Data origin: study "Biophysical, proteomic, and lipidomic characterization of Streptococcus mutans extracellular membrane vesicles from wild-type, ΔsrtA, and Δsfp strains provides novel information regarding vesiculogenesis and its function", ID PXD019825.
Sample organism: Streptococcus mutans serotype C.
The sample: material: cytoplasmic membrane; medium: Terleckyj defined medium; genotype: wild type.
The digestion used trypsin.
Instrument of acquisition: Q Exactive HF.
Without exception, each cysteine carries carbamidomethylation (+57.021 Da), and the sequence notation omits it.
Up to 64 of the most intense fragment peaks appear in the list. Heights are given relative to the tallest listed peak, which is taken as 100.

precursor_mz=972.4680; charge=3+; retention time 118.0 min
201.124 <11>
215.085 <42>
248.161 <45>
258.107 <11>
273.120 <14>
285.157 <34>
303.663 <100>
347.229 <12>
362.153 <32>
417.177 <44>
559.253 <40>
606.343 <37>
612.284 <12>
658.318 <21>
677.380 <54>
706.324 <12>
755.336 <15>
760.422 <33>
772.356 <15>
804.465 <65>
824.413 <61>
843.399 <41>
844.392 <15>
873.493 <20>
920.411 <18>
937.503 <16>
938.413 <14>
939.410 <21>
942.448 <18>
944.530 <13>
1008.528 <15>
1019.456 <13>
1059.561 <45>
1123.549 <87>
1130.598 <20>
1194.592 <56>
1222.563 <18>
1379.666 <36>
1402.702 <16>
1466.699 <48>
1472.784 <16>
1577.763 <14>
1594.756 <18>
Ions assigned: 248.161 -> y2 +TK; 347.229 -> y3 +V; 606.343 -> y6 +GTT; 677.380 -> y7 +A; 824.413 -> y8 +M[Oxidation]; 937.503 -> y9 +L; 1008.528 -> y10 +A; 1123.549 -> y11 +D; 1194.592 -> y12 +A; 1379.666 -> y14 +GQ; 1466.699 -> y15 +S; 1594.756 -> y16 +Q; 938.413 -> b9; 1222.563 -> b12 +VNA; 944.530 -> y10-CH4SO; 1059.561 -> y11-CH4SO; 1130.598 -> y12-CH4SO; 1402.702 -> y15-CH4SO; 1577.763 -> y16-NH3; 215.085 -> b2-H2O; 362.153 -> b3-H2O; 920.411 -> b9-H2O; 1019.456 -> b10-H2O; 201.124 -> int(TV); 258.107 -> int(DAA); 273.120 -> int(QSG); 417.177 -> int(PGFD)
Candidate: MTFPGFDAAVNAVQSGQADALM[Oxidation]AGTTVTK
Certainty: 0.99
Modifications: oxidation on M22 | Mass error: -0.7 ppm | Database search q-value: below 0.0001 | Protein match: ABC transporter substrate-binding protein/permease (IGS65_004085, A0AAX1K5A2) | Location: 69-97 | Residues whose order the peaks leave open: M1-A9, V10-A12, G16-Q17, G24-T26, T28-K29